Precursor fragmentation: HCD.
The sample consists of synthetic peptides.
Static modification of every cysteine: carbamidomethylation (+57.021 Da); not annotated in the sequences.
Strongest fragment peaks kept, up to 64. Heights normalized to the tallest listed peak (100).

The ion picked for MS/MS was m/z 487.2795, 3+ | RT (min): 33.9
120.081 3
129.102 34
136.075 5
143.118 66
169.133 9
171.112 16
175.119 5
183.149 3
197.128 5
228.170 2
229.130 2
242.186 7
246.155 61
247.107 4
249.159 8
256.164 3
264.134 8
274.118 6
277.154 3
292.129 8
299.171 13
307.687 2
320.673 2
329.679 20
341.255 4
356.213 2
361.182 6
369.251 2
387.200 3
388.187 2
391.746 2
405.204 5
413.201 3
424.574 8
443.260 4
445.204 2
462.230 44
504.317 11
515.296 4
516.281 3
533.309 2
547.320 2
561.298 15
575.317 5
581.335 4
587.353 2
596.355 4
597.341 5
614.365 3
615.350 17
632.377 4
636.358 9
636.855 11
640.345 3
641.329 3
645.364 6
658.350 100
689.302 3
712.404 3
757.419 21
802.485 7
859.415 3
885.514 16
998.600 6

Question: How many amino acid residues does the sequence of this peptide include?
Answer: It has 13 residues.

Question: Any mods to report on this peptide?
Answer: None to report.

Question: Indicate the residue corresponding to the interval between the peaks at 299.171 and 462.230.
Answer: The spacing comes out at 163.059. That corresponds to tyrosine (Y), residue mass 163.063.

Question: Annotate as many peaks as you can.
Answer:
ion	m/z
y1 +R	175.119
y2 +A	246.155
y3 +D	361.182
y5 +VT	561.298
y6 +P	658.350
y6++	329.679
y7 +V	757.419
y8 +K	885.514
y8++	443.260
y10++ +YI	581.335
y11++ +Q	645.364
b2 +GI	171.112
b3 +Q	299.171
b4 +Y	462.230
b5 +I	575.317
b7 +KV	802.485
b9 +PV	998.600
y2-NH3	229.130
y6-H2O	640.345
y6-NH3	641.329
y6-H2O++	320.673
y11-H2O++	636.358
y11-NH3++	636.855
b4-NH3	445.204
a2	143.118
a5	547.320
int(VP-CO)	169.133
int(VP)	197.128
int(KV)	228.170
int(IK)	242.186
int(YI-CO)	249.159
int(QY-CO)	264.134
int(YI)	277.154
int(QY)	292.129
int(IKV)	341.255
int(PVTD)	413.201
int(YIKV)	504.317
int(QYIK)	533.309
imm. Y	136.075

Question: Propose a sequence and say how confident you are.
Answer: GIQYIKVPVTDAR (high, 99%)

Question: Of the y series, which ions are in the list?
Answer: y1, y2, y3, y5, y6, y7, y8, y10 and y11.

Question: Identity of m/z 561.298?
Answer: m/z 561.298: y5, the last 5 residues (VTDAR), charge 1+.

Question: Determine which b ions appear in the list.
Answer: b2, b3, b4, b5, b7 and b9.

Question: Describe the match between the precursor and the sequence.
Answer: That is an error of -1.9 ppm, since the calculated m/z is 487.2804.